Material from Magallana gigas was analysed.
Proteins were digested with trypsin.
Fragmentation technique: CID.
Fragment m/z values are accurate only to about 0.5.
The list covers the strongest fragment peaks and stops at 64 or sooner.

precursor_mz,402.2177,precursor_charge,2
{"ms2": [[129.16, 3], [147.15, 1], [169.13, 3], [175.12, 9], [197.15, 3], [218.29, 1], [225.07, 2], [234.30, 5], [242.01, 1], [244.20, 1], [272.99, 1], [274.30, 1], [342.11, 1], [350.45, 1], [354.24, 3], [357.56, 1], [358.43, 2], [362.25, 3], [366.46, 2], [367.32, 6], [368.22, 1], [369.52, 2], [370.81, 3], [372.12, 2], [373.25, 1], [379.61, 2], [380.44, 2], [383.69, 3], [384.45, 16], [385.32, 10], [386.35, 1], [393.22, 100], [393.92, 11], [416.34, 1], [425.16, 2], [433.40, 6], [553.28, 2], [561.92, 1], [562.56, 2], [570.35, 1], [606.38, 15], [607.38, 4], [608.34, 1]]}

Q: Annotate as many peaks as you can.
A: {"y2 +SK": 234.30, "y3 +Q": 362.25, "y4 +A": 433.40, "y5 +E": 562.56, "y1-H2O": 129.16, "b3-NH3": 354.24, "b5-NH3": 553.28, "parent-H2O^2+": 393.22}

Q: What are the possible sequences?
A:
#1 QIEAQSK, very strong, 98%

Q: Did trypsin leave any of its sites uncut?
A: Zero.

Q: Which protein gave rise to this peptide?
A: ATPase family AAA domain-containing protein 3 (CGI_10006763, K1QPX1), residues 80 to 86.

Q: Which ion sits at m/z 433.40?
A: That's y4 at m/z 433.40, in other words the last 4 residues (AQSK), charge 1+.

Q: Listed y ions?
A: y2, y3, y4 and y5.